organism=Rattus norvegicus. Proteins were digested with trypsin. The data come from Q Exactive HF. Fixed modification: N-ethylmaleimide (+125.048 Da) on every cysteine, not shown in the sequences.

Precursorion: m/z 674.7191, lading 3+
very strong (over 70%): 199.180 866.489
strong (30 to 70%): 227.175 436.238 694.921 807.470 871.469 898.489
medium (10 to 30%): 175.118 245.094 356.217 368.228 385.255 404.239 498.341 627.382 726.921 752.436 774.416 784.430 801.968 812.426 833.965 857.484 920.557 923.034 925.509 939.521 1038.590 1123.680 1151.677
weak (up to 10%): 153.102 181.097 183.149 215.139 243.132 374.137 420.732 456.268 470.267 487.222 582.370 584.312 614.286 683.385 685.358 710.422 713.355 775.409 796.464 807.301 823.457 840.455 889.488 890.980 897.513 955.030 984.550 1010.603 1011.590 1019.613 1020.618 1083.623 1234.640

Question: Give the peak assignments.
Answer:
175.118: y1 +R
385.255: y3 +PI
498.341: y4 +L
627.382: y5 +E
774.416: y6 +M[+15.9949]
871.469: y7 +P
436.238: y7^2+
984.550: y8 +L
1083.623: y9 +V
726.921: y12^2+ +NRV
784.430: y13^2+ +D
833.965: y14^2+ +V
898.489: y15^2+ +E
955.030: y16^2+ +L
227.175: b2 +LL
356.217: b3 +E
840.455: b7
420.732: b7^2+
939.521: b8 +V
470.267: b8^2+
1038.590: b9 +V
1151.677: b10 +L
368.228: y3-NH3
710.422: y6-CH4SO
807.470: y7-CH4SO
404.239: y7-CH4SO^2+
920.557: y8-CH4SO
694.921: y12-CH4SO^2+
752.436: y13-CH4SO^2+
801.968: y14-CH4SO^2+
866.489: y15-CH4SO^2+
889.488: y15-H2O^2+
923.034: y16-CH4SO^2+
199.180: a2
1010.603: a9
1123.680: a10
215.139: int LE-CO
243.132: int LE
245.094: int PM[+15.9949]
374.137: int PM[+15.9949]E
487.222: int LPM[+15.9949]E

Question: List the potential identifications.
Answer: LLEVDNRVVLPM[+15.9949]ELPIR - 0.99